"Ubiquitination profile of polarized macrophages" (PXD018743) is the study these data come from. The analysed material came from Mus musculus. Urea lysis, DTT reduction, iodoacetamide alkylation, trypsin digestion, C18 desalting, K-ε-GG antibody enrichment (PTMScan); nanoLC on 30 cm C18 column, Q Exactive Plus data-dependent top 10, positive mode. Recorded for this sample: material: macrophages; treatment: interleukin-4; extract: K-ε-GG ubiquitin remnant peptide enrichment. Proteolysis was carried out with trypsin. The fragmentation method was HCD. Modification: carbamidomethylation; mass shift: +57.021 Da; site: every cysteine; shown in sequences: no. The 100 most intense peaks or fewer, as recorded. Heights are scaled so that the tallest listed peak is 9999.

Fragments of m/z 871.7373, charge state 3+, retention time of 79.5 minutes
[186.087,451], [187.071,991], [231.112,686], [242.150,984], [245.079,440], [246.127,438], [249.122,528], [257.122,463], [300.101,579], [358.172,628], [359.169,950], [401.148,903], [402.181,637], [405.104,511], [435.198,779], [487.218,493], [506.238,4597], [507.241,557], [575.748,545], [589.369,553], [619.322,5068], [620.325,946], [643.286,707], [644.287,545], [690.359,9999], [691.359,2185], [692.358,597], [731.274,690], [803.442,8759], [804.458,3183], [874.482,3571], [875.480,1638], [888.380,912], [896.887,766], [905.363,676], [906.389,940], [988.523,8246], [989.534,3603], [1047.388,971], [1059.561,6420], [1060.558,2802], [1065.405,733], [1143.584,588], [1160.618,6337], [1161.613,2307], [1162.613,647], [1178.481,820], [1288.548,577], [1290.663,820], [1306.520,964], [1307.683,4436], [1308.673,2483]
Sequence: EGMTK(gg)DECLQFTANALALAMER, 99%
Calculated monoisotopic mass: 2612.2033 Da | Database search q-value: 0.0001 | Source protein: Proteasome subunit beta type-6 (Psmb6, Q60692) | Protein positions: 178-199 | Observed mass: 2612.190 Da
Marked peaks:
y3: 435.198
y4: 506.238
y5: 619.322
y6: 690.359
y7: 803.442
y8: 874.482
y9: 988.523
y10: 1059.561
y11: 1160.618
y12: 1307.683
b2: 187.071
b7: 905.363
b8: 1065.405
b9: 1178.481
y11-NH3: 1143.584
y12-NH3: 1290.663
b3-H2O: 300.101
b4-H2O: 401.148
b5-H2O: 643.286
b8-H2O: 1047.388
b15-H2O(2+): 896.887
internal-AN: 186.087
internal-FT-H2O: 231.112
internal-LQ: 242.150
internal-FT: 249.122
internal-ANA: 257.122
internal-K(gg)D: 358.172
internal-CLQ: 402.181
internal-DEC: 405.104
internal-K(gg)DE: 487.218
y4 13C: 507.241
y5 13C: 620.325
b5-H2O 13C: 644.287
y6 13C: 691.359
y6 13C2: 692.358
y8 13C: 875.480
y9 13C: 989.534
y10 13C: 1060.558
y11 13C: 1161.613
y11 13C2: 1162.613